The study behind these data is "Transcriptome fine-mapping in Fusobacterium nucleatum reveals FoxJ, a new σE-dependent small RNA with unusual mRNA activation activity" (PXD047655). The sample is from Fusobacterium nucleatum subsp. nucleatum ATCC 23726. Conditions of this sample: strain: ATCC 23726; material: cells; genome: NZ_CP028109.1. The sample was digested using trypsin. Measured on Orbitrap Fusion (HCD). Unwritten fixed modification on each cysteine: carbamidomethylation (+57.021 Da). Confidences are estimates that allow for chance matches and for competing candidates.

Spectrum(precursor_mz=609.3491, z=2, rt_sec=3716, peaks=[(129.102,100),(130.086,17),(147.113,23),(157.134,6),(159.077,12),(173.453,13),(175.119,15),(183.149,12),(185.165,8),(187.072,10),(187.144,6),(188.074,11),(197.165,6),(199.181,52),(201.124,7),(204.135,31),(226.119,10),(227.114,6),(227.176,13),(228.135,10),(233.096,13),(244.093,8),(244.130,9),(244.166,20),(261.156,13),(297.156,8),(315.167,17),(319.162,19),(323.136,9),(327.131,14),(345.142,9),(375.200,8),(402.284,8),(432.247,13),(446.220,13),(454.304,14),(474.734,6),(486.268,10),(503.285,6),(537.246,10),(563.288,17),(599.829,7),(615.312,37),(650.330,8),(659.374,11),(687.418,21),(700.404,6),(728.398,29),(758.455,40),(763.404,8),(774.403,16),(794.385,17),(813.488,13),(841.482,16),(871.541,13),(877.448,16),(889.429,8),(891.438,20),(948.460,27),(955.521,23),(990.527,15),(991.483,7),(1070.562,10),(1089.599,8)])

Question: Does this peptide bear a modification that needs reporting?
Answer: No, none to report.

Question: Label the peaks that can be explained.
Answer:
147.113: y1 +K
204.135: y2 +G
319.162: y3 +D
432.247: y4 +L
563.288: y5 +M
763.404: y7 +SI
877.448: y8 +N
990.527: y9 +I
1089.599: y10 +V
129.102: y1-H2O
130.086: y1-NH3

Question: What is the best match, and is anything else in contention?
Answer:
1) KVINSIMLDGK 0.99